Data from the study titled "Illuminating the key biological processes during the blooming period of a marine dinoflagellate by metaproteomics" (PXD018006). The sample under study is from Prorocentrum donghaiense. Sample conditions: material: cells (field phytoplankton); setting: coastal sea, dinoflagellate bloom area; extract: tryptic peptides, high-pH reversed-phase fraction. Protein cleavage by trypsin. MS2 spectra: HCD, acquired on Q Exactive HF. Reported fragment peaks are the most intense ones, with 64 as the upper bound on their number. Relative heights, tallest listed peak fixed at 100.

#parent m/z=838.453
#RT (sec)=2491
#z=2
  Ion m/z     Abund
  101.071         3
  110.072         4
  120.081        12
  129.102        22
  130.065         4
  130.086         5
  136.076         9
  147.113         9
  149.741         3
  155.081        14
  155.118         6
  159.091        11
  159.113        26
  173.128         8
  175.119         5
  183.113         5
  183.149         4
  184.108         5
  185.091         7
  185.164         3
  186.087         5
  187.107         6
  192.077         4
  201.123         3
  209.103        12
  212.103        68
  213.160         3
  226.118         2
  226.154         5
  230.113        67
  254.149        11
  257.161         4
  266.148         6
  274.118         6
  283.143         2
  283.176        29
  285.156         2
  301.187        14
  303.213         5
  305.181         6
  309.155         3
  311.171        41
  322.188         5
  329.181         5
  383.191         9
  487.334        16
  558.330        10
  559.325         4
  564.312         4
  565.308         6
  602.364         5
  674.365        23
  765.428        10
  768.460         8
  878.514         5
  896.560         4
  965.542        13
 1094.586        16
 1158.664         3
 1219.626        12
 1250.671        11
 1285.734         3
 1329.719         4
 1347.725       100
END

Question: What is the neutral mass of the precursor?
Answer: 1674.891 Da, where the mass equals 2 times (m/z − 1.00728).

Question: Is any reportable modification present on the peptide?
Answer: The answer is no.

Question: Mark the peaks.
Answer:
147.113: y1+ +K
303.213: y2+ +R
487.334: y4+ +AI
602.364: y5+ +D
765.428: y6+ +Y
878.514: y7+ +L
965.542: y8+ +S
1094.586: y9+ +E
1250.671: y11+ +GV
1347.725: y12+ +P
674.365: y12++
230.113: b3+ +GAT
329.181: b4+ +V
129.102: y1-H2O+
130.086: y1-NH3+
1329.719: y12-H2O+
212.103: b3-H2O+
311.171: b4-H2O+
564.312: b7-H2O+
101.071: a2+
301.187: a4+
155.081: int PG
173.128: int TV-CO
183.113: int TV-H2O
201.123: int TV
254.149: int VPG
383.191: int PGVE
136.076: immonium Y

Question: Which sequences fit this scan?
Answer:
#1 GATVPGVESLYDAIRK: secure, 99%

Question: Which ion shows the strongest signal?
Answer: The peak at m/z 1347.725 is assigned to y12+, which represents the last 12 residues (PGVESLYDAIRK), charge 1+.

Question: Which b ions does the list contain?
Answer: b3 and b4.

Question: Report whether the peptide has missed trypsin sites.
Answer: Yes: after R15 (1 in all).

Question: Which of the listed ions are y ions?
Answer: y1, y2, y4, y5, y6, y7, y8, y9, y11 and y12.